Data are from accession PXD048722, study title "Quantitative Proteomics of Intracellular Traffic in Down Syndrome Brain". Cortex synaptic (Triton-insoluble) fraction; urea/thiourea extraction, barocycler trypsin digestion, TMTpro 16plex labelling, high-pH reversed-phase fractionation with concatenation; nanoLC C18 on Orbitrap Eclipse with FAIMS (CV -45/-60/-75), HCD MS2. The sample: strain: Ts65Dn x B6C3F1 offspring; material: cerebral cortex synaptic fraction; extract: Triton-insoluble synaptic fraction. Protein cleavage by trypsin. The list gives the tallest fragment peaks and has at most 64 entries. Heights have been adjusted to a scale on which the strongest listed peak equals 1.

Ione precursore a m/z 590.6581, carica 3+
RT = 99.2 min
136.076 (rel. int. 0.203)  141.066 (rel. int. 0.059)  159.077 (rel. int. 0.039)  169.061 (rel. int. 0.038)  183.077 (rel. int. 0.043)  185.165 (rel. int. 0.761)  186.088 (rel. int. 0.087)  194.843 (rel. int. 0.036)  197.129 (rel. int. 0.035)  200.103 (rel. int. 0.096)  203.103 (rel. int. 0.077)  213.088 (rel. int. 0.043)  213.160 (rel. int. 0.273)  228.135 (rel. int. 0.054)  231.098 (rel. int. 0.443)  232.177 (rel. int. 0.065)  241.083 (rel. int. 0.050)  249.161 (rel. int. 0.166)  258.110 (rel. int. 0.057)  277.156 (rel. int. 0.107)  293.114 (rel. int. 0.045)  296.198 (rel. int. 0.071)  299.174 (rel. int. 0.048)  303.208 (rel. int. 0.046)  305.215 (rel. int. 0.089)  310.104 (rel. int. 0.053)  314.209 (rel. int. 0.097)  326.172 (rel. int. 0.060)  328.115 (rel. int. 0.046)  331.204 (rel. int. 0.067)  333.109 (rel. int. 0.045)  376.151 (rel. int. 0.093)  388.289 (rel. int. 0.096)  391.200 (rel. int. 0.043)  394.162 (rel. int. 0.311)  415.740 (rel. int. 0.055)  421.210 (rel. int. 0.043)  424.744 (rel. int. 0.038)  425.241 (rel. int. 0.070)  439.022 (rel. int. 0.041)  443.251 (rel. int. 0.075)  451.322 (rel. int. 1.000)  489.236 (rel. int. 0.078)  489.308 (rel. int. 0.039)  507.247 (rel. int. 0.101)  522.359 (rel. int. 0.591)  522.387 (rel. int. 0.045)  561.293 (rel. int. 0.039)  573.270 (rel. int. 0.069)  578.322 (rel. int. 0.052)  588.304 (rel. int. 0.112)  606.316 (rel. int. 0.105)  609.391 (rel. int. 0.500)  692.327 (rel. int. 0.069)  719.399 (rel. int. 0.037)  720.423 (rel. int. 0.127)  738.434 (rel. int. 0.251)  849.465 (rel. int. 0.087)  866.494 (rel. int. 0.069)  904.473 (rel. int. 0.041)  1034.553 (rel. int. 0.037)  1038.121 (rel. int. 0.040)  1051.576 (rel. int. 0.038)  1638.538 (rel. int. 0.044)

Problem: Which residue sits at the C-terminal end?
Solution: K (lysine).

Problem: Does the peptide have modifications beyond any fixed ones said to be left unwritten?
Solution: Yes, the peptide bears a TMTpro tag on K13.

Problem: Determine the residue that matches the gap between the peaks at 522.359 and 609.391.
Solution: Observed difference: 87.032. Matching residue: serine (S). Residue mass: 87.032.

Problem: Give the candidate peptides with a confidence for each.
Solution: VITEYLNAQESAK[+304.2071], probability 99%

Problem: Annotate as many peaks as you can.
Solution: 136.08 -> imm(Y) | 141.07 -> internal SA-H2O | 159.08 -> internal SA | 185.17 -> a(2) | 186.09 -> internal NA | 200.10 -> internal AQ | 203.10 -> internal TE-CO | 213.09 -> internal TE-H2O | 213.16 -> b(2) | 228.14 -> internal LN | 231.10 -> internal TE | 249.16 -> internal YL-CO | 258.11 -> internal QE | 277.16 -> internal YL | 293.11 -> internal EY | 296.20 -> b(3)-H2O | 299.17 -> internal LNA | 305.22 -> tag ion | 314.21 -> b(3) | 376.15 -> internal TEY-H2O | 391.20 -> internal YLN | 394.16 -> internal TEY | 424.74 -> y(5)-H2O++ | 425.24 -> b(4)-H2O | 443.25 -> b(4) | 451.32 -> y(1) | 507.25 -> internal ITEY | 522.36 -> y(2) | 578.32 -> a(5) | 588.30 -> b(5)-H2O | 606.32 -> b(5) | 609.39 -> y(3) | 719.40 -> b(6) | 720.42 -> y(4)-H2O | 738.43 -> y(4) | 849.47 -> y(5)-NH3 | 866.49 -> y(5) | 904.47 -> b(8) | 1034.55 -> y(7)-NH3 | 1051.58 -> y(7)

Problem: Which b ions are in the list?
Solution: b2, b3, b4, b5, b6 and b8.